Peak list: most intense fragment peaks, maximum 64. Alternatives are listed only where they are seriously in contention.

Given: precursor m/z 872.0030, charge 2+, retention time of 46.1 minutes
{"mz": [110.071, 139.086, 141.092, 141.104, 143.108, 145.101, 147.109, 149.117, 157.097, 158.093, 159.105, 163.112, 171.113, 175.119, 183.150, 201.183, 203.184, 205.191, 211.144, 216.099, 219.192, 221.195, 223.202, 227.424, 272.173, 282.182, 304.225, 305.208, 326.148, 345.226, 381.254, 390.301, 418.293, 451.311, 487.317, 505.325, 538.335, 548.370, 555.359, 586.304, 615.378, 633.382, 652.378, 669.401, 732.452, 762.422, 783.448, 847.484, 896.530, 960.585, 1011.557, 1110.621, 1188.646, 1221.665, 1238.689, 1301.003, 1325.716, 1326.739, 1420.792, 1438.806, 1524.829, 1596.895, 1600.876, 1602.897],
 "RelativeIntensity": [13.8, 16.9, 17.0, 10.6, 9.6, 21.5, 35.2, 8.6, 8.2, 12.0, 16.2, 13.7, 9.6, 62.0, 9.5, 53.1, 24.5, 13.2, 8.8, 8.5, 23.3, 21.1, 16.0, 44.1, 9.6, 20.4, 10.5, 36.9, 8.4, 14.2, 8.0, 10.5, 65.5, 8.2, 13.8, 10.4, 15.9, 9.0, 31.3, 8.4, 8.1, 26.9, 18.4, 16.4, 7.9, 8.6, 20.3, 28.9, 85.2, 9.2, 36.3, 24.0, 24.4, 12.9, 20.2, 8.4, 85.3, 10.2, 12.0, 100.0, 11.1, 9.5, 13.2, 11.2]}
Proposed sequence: [iTRAQ8plex]-LSQVDLNNPIAVR (confidence 99%)
Mods: an iTRAQ 8-plex tag on the N-terminus
Molecular formula: C69[13C]7H131N22[15N]O23
Calculated monoisotopic mass: 1741.9993 Da
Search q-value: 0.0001
Neutral mass: 1741.991 Da
Peak annotations: [(158.093, "y1-NH3"), (171.113, "int(AV)"), (175.119, "y1"), (183.150, "int(PI-CO)"), (211.144, "int(PI)"), (216.099, "int(SQ)"), (282.182, "int(PIA)"), (326.148, "int(NNP)"), (345.226, "y3"), (390.301, "a1"), (418.293, "b1"), (487.317, "b2-H2O"), (505.325, "b2"), (538.335, "y5-NH3"), (555.359, "y5"), (615.378, "b3-H2O"), (633.382, "b3"), (652.378, "y6-NH3"), (669.401, "y6"), (732.452, "b4"), (783.448, "y7"), (847.484, "b5"), (896.530, "y8"), (960.585, "b6"), (1011.557, "y9"), (1110.621, "y10"), (1188.646, "b8"), (1221.665, "y11-NH3"), (1238.689, "y11"), (1325.716, "y12")]

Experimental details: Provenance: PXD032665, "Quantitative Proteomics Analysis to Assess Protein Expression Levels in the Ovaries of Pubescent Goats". The analysed material came from Capra hircus. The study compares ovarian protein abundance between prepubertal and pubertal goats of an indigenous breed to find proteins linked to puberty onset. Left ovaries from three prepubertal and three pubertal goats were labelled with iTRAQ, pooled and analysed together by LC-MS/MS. Digestion was done with trypsin. MS used: Q Exactive HF.